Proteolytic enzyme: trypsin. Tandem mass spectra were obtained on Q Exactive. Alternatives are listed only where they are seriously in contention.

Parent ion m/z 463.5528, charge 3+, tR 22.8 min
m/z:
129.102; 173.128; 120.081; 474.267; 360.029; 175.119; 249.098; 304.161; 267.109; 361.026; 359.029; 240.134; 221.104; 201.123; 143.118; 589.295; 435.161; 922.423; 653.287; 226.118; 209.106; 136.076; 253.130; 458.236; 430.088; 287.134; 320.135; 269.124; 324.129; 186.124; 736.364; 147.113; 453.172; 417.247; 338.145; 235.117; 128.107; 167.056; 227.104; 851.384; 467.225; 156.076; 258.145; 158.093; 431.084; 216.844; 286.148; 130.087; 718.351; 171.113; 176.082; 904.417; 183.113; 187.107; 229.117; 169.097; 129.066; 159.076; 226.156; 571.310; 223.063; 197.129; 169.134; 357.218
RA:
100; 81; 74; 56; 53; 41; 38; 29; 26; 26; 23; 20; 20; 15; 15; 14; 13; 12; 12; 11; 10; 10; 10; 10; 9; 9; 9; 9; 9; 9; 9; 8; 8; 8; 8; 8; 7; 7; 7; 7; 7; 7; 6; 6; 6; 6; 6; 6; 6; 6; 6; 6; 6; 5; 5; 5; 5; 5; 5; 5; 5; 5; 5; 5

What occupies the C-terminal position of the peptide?
Residue: arginine (R).

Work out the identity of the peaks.
175.119 y1 +R
304.161 y2 +E
417.247 y3 +I
474.267 y4 +G
589.295 y5 +D
736.364 y6 +F
851.384 y7 +D
922.423 y8 +A
201.123 b2 +SI
467.225 b4 +EH
653.287 b6 +AD
158.093 y1-NH3
286.148 y2-H2O
287.134 y2-NH3
718.351 y6-H2O
904.417 y8-H2O
183.113 b2-H2O
173.128 a2
143.118 GI-CO internal
171.113 GI internal
249.098 EH-H2O internal
267.109 EH internal
320.135 EHA-H2O internal
324.129 HAD internal
338.145 EHA internal
453.172 EHAD internal
120.081 immonium F

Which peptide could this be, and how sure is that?
SIEHADFDGIER - 99%

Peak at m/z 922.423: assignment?
m/z 922.423 represents y8, namely the last 8 residues (ADFDGIER), charge 1+.

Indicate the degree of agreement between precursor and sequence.
Taking 463.5529 as the calculated m/z, the error equals -0.2 ppm.

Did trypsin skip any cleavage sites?
None were missed.